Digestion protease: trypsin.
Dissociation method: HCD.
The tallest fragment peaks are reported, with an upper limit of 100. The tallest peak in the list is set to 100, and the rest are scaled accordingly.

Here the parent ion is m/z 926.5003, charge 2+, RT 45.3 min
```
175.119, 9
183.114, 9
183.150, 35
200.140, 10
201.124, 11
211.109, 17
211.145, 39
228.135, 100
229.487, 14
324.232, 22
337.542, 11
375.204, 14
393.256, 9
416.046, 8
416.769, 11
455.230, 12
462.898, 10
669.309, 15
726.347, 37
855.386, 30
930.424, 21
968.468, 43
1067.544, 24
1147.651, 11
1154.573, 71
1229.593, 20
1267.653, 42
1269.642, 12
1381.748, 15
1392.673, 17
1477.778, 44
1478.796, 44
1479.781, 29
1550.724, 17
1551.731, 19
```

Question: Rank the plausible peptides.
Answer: LNFPIISVLEGGYNTSK
Confidence: 0.99
Not ruled out: none

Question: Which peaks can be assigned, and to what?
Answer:
m/z 183.114: internal IS-18
m/z 183.150: internal PI-28
m/z 200.140: a2
m/z 201.124: internal IS
m/z 211.109: b2-17
m/z 211.145: internal PI
m/z 228.135: b2
m/z 375.204: b3
m/z 455.230: b4-17
m/z 726.347: y7
m/z 855.386: y8
m/z 968.468: y9
m/z 1067.544: y10
m/z 1154.573: y11
m/z 1267.653: y12
m/z 1477.778: y14

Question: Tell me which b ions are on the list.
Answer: b2 and b3.